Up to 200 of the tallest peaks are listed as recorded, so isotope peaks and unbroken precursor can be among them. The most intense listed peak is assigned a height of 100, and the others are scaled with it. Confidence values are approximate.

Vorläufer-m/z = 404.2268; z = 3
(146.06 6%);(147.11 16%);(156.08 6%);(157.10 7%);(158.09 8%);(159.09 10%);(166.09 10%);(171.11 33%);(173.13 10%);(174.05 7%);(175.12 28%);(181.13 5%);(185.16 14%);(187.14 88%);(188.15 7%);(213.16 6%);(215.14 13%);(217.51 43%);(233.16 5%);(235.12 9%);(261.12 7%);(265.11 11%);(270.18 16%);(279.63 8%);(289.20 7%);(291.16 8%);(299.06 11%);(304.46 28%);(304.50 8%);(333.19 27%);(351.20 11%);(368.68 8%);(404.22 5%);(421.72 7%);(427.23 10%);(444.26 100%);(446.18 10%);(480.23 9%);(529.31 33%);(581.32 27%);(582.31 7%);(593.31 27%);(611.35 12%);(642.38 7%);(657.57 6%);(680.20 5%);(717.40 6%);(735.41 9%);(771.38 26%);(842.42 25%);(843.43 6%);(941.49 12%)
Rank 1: VGIVAW[+3.9949]HPTAR
Chance of being right: 90%
Elemental formula: C55H87N17O14
Matched intensity: 35%
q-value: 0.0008
Protein match: Coronin-1C (CORO1C, Q9ULV4)
Organism: Homo sapiens
Precursor neutral mass: 1209.659 Da
Order not fixed by the main ion series: V1-G2, P8-A10
Explained peaks: [(157.10, "b2"), (158.09, "y1-NH3"), (159.09, "immonium W"), (175.12, "y1"), (270.18, "b3"), (291.16, "y5(2+)"), (404.22, "prec(3+)"), (421.72, "y7(2+)"), (427.23, "y4-NH3"), (444.26, "y4"), (581.32, "y5"), (771.38, "y6"), (842.42, "y7"), (941.49, "y8")]

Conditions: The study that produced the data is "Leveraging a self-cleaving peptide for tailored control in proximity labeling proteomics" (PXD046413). The sample is from Homo sapiens. The digesting enzyme was trypsin. Instrument = Q Exactive HF. Fragment m/z values are singly charged equivalents where a charge could be assigned, and as recorded otherwise.